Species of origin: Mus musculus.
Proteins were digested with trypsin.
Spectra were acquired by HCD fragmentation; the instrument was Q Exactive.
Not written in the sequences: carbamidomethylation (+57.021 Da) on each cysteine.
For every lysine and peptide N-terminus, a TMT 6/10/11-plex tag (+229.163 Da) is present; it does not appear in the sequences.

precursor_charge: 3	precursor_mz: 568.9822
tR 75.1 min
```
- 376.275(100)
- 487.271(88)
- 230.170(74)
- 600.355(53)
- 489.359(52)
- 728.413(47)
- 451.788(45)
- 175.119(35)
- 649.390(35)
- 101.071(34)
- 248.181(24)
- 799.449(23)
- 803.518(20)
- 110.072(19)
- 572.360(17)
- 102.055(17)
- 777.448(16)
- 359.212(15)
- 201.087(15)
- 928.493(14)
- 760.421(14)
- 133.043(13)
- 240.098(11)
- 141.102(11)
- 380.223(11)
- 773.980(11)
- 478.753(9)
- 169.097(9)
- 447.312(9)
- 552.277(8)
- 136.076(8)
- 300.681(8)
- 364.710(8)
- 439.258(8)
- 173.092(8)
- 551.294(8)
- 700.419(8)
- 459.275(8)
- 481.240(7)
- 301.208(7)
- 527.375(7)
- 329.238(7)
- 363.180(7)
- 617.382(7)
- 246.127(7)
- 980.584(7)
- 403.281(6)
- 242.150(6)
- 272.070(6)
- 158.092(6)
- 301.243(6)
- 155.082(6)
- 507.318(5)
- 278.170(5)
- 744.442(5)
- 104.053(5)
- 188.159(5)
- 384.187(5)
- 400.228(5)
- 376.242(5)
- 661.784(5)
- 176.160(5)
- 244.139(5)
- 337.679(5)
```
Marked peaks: {"y1 +K": 376.275, "y2 +L": 489.359, "y3 +C": 649.390, "y4 +Q": 777.448, "b1 +E": 359.212, "b2 +Q": 487.271, "b3 +I": 600.355, "b4 +Q": 728.413, "b5 +A": 799.449, "b6 +E": 928.493, "y4-NH3": 760.421, "a2": 459.275, "a3": 572.360, "a4": 700.419, "internal AE-CO": 173.092, "internal AE": 201.087, "internal QI": 242.150, "imm Q": 101.071, "imm E": 102.055, "imm C(cam)": 133.043, "intact tag": 230.170}
Leading candidate: EQIQAEQCLK
Confidence in the match: almost certain
Elemental formula: C67[13C]8H127N17[15N]2O23S
Calculated monoisotopic mass: 1703.9282 Da
Source protein: Rab GTPase-binding effector protein 1 (Rabep1, O35551)
Protein's organism: Mus musculus
Measured neutral mass: 1703.925 Da
Order not fixed by the main ion series: none